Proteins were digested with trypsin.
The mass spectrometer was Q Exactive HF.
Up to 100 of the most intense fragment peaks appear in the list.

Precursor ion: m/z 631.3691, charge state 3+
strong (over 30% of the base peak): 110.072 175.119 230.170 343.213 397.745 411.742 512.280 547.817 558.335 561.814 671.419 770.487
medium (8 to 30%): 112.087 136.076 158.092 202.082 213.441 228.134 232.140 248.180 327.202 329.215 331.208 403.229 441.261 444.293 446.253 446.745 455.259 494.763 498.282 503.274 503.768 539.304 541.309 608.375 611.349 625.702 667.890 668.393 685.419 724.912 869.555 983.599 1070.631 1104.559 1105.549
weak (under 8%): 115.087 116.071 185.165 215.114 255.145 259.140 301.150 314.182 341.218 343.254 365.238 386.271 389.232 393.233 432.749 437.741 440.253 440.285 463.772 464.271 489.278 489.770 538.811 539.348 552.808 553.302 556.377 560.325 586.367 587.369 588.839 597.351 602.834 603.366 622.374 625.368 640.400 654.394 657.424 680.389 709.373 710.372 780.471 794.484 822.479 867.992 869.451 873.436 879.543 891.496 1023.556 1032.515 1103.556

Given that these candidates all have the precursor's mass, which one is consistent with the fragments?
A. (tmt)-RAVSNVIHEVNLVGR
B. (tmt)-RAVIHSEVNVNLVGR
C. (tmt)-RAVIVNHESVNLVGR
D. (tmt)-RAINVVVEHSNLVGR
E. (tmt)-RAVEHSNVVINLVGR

Option E, (tmt)-RAVEHSNVVINLVGR.

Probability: 99%
Peak assignments: 110.072 is Imm-H, 112.087 is Imm-R-NH3, 158.092 is y1-NH3, 175.119 is y1, 202.082 is int SN, 215.114 is y2-NH3, 228.134 is int IN, 230.170 is intact tag, 232.140 is y2, 301.150 is int SNV, 314.182 is y3-NH3, 327.202 is int VIN, 331.208 is y3, 341.218 is int INL, 343.213 is b4 2+, 386.271 is b1, 403.229 is b5-NH3 2+, 411.742 is b5 2+, 440.285 is b2-NH3, 444.293 is y4, 446.253 is b6-H2O 2+, 446.745 is b6-NH3 2+, 455.259 is b6 2+, 503.274 is b7-H2O 2+, 503.768 is b7-NH3 2+, 512.280 is b7 2+, 539.348 is b3-NH3, 541.309 is y5-NH3, 552.808 is b8-H2O 2+, 553.302 is b8-NH3 2+, 556.377 is b3, 558.335 is y5, 561.814 is b8 2+, 602.834 is b9-NH3 2+, 611.349 is b9 2+, 625.368 is precursor-H2O 3+, 625.702 is precursor-NH3 3+, 654.394 is y6-NH3, 657.424 is a4, 667.890 is b10 2+, 668.393 is b4-NH3, 671.419 is y6, 685.419 is b4, 724.912 is b11 2+, 770.487 is y7, 794.484 is a5, 822.479 is b5, 869.555 is y8, 891.496 is b6-H2O, 983.599 is y9, 1023.556 is b7, 1070.631 is y10